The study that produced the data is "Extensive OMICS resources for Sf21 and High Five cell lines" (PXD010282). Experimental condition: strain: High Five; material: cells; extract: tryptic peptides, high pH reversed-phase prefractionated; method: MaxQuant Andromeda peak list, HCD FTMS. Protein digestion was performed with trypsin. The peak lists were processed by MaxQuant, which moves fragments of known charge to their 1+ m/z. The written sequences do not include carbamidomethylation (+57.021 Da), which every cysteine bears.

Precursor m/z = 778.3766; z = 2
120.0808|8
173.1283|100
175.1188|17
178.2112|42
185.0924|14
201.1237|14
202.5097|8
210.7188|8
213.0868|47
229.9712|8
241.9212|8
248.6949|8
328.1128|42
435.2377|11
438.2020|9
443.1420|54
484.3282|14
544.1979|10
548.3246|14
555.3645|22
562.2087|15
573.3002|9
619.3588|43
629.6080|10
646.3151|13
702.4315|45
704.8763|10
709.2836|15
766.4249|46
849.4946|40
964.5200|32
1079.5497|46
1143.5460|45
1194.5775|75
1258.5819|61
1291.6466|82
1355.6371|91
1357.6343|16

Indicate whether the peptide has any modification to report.
Yes, record oxidation on M12.

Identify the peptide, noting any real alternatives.
TVPDDDFFALLM(ox)R [0.99]

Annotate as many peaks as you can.
175.1188: y1 | 435.2377: y3 | 548.3246: y4 | 619.3588: y5 | 766.4249: y6 | 1143.5460: y9 | 1258.5819: y10 | 1355.6371: y11 | 201.1237: b2 | 555.3645: y5-64 | 702.4315: y6-64 | 849.4946: y7-64 | 964.5200: y8-64 | 1079.5497: y9-64 | 1194.5775: y10-64 | 173.1283: a2 | 328.1128: internal PDD | 443.1420: internal PDDD | 120.0808: imm(F)

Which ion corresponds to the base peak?
m/z 173.1283 is a2: the first 2 residues (TV), charge 1+, minus CO.

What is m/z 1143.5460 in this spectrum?
Peak at m/z 1143.5460, assigned y9: the last 9 residues (DDFFALLMR), charge 1+.